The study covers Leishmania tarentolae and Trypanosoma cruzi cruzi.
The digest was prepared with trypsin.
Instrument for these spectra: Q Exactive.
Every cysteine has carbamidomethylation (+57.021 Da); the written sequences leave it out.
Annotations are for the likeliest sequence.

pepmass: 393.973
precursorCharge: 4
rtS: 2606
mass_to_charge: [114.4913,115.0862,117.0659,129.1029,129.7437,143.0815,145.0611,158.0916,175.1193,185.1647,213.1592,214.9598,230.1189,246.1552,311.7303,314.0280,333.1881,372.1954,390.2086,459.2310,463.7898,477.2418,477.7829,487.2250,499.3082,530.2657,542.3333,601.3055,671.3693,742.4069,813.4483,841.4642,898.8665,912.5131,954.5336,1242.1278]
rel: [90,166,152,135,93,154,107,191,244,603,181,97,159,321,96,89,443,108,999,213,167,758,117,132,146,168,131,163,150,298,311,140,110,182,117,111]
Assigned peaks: 390.2086 (y4), 477.2418 (y5), 185.1647 (a2), 333.1881 (y3), 246.1552 (y2), 175.1193 (y1), 459.2310 (y5-H2O), 158.0916 (y1-NH3), 213.1592 (b2), 530.2657 (y6-H2O), 115.0862 (AA-CO internal), 601.3055 (y7-H2O), 230.1189 (y5-H2O++), 143.0815 (AA internal), 117.0659 (SG-CO internal), 477.7829 (b9++), 372.1954 (y4-H2O), 145.0611 (SG internal)
Leading candidate: IVKKDVEAAAASGSAR [fairly high]
Monoisotopic mass: 1571.8631 Da
Explained intensity: 67%
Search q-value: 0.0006
Observed mass: 1571.863 Da